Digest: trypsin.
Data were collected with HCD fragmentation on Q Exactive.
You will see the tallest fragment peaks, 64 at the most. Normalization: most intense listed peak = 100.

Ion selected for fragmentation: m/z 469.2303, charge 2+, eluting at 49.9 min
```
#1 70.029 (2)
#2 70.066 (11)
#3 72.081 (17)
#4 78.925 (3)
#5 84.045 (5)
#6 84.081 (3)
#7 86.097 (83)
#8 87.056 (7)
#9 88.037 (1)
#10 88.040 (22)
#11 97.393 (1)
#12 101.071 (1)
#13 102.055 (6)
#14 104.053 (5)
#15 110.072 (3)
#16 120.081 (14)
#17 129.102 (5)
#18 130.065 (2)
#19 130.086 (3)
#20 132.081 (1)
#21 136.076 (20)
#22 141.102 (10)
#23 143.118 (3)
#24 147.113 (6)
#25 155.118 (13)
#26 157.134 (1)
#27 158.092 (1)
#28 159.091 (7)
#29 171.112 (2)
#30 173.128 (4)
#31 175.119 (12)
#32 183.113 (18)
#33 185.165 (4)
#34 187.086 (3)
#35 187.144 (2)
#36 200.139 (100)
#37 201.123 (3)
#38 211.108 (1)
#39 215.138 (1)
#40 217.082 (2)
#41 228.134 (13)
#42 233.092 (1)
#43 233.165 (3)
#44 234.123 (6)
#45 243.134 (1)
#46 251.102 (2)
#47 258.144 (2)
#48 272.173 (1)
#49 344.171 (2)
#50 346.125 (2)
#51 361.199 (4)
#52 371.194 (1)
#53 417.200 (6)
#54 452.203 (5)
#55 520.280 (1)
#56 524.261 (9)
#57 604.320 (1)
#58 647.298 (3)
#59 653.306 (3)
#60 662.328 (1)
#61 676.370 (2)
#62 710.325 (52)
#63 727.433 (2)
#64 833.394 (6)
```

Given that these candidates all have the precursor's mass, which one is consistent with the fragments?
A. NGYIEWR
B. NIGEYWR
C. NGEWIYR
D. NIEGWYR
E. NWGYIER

Option: B; peptide: NIGEYWR. Matching b and y ions: 2 for A, 6 for B, 1 for C, 4 for D and 1 for E.

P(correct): 99%
Fragment assignments:
- E-H2O immonium, 84.045
- L/I immonium, 86.097
- a(1), 87.056
- E immonium, 102.055
- Y immonium, 136.076
- int. IG-CO, 143.118
- y(1)-NH3, 158.092
- W immonium, 159.091
- int. IG, 171.112
- y(1), 175.119
- a(2), 200.139
- b(2)-NH3, 211.108
- b(2), 228.134
- y(2)-NH3, 344.171
- y(2), 361.199
- y(3), 524.261
- y(4), 653.306
- y(5), 710.325